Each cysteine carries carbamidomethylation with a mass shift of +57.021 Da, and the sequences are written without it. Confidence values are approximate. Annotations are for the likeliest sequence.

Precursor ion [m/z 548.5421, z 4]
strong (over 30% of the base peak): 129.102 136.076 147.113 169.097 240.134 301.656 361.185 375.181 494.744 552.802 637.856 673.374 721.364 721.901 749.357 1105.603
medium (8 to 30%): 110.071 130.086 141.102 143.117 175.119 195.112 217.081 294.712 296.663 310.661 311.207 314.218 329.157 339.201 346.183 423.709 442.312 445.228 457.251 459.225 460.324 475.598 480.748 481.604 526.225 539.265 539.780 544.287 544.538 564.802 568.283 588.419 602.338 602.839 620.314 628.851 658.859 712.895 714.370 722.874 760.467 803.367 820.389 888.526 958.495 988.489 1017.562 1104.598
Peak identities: y1 +K at 147.113, y4 +KGK at 460.324, y5 +K at 588.419, y5++ at 294.712, y7 +GD at 760.467, y8 +Q at 888.526, y9 +E at 1017.562, y10 +S at 1104.598, y10++ at 552.802, y11++ +V at 602.338, y12++ +A at 637.856, y13++ +A at 673.374, y14++ +P at 721.901, y14+++ at 481.604, b3 +GRD at 329.157, b4 +K at 457.251, b5 +Y at 620.314, b5++ at 310.661, b6 +E at 749.357, b6++ at 375.181, b7++ +P at 423.709, b8++ +A at 459.225, b9 +A at 988.489, b9++ at 494.744, y1-H2O at 129.102, y1-NH3 at 130.086, y3-H2O at 314.218, y4-H2O at 442.312, y12-H2O++ at 628.851, y14-H2O++ at 712.895, b5-H2O++ at 301.656, a6 at 721.364, PA-CO internal at 141.102, PA internal at 169.097, SE internal at 217.081, PAA internal at 240.134, PAAV internal at 339.201, Y immonium at 136.076, y11++ isotope at 602.839, y10 isotope at 1105.603
Peptide candidates:
  GRDKYEPAAVSEQGDKKGKK (0.99)
PTMs: none
Mass error: +0.0 ppm
Explained intensity: 74%
Protein match: Sodium/potassium-transporting ATPase subunit alpha-1 (ATP1A1, P05023)
Position in protein: 6-25

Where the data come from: Source species: Homo sapiens. The sample: clinical group: histologically normal; time: adult; material: frontal cortex; extract: basic reversed-phase peptide fractionation; method: basic reversed-phase fractionation, LTQ Orbitrap Elite; fraction: 03. The fragments were produced by HCD.